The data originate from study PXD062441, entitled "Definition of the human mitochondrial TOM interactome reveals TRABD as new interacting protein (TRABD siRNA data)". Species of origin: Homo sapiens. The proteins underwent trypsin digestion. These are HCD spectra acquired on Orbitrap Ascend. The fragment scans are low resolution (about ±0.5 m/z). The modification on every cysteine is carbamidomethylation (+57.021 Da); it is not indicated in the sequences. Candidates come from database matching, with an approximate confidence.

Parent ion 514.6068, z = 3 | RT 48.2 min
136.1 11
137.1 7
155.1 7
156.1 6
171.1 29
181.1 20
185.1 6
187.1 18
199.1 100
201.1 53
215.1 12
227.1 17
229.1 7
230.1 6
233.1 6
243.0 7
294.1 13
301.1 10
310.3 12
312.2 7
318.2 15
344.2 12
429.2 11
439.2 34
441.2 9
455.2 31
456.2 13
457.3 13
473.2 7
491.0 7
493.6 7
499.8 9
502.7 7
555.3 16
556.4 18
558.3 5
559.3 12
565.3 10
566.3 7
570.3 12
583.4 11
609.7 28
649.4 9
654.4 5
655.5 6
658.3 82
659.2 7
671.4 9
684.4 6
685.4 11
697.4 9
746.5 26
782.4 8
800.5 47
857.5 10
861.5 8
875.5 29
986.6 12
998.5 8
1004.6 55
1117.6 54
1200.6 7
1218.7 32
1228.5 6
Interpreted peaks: y1 (155.1), y2 (318.2), y3 (455.2), y4 (583.4), y5 (746.5), y6 (875.5), y7 (1004.6), y7++ (502.7), y8 (1117.6), y8++ (559.3), y9 (1218.7), y9++ (609.7), y10++ (658.3), y10+++ (439.2), b2 (227.1), y2-NH3 (301.1), y4-H2O (565.3), y9-H2O (1200.6), b11-H2O++ (685.4), a2 (199.1), y10-H2O++ or b6-H2O (649.4), imm. Y (136.1), y3 iso1 (456.2)
Assignment: IIPTLEEYQHYK[+8.0142]
Confidence in the match: confident
Bonds covered: 10 of 11
Order not shown by the fragments: none